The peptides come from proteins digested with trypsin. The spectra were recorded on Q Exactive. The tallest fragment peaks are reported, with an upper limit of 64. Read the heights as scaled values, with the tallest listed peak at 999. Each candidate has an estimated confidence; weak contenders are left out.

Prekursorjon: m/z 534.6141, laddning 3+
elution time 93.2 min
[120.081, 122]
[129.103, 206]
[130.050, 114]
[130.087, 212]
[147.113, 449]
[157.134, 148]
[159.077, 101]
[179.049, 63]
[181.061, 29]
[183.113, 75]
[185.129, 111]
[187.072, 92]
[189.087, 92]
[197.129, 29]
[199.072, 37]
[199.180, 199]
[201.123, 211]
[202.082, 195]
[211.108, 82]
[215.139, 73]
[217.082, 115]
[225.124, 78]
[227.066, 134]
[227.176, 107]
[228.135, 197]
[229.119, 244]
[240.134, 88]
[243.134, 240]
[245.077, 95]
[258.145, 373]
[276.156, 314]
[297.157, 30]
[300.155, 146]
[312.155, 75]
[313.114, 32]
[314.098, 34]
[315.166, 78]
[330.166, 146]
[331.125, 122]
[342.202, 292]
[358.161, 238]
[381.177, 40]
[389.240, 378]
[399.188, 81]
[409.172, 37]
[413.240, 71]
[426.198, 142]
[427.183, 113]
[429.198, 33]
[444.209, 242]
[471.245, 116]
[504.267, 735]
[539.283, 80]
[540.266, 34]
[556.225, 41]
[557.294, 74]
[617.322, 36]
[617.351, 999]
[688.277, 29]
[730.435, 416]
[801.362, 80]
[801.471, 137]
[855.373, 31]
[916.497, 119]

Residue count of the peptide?
Residues: 14.

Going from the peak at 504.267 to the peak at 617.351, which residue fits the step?
Peak-to-peak difference 113.084; matches leucine or isoleucine (L/I), residue mass 113.084.

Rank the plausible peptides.
LNSELEDALIDLEK (confidence 0.99)

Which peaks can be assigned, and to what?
[(129.10, "y1-H2O"), (130.09, "y1-NH3"), (147.11, "y1"), (157.13, "int AL-CO"), (159.08, "int DA-CO"), (185.13, "int AL"), (187.07, "int DA"), (189.09, "int SE-CO"), (199.07, "int SE-H2O"), (199.18, "int LI-CO"), (201.12, "int ID-CO"), (202.08, "int NS"), (211.11, "b2-NH3"), (215.14, "int EL-CO"), (217.08, "int SE"), (225.12, "int EL-H2O"), (227.07, "int ED-H2O"), (227.18, "int LI"), (228.14, "b2"), (229.12, "int ID"), (243.13, "int EL"), (245.08, "int ED"), (258.15, "y2-H2O"), (276.16, "y2"), (297.16, "b3-H2O"), (300.16, "int DAL"), (312.16, "int SEL-H2O"), (313.11, "int NSE-H2O"), (315.17, "b3"), (330.17, "int SEL"), (331.13, "int NSE"), (342.20, "int LID"), (358.16, "int LED"), (389.24, "y3"), (413.24, "int DALI"), (426.20, "b4-H2O"), (427.18, "b4-NH3"), (429.20, "int LEDA"), (444.21, "b4"), (471.25, "int IDLE"), (504.27, "y4"), (539.28, "b5-H2O"), (540.27, "b5-NH3"), (557.29, "b5"), (617.35, "y5"), (730.44, "y6"), (801.36, "b7"), (801.47, "y7"), (855.37, "b8-NH3"), (916.50, "y8")]

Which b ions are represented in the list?
b2, b3, b4, b5 and b7.

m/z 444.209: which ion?
Ion b4 is the peak at m/z 444.209: the first 4 residues (LNSE), charge 1+.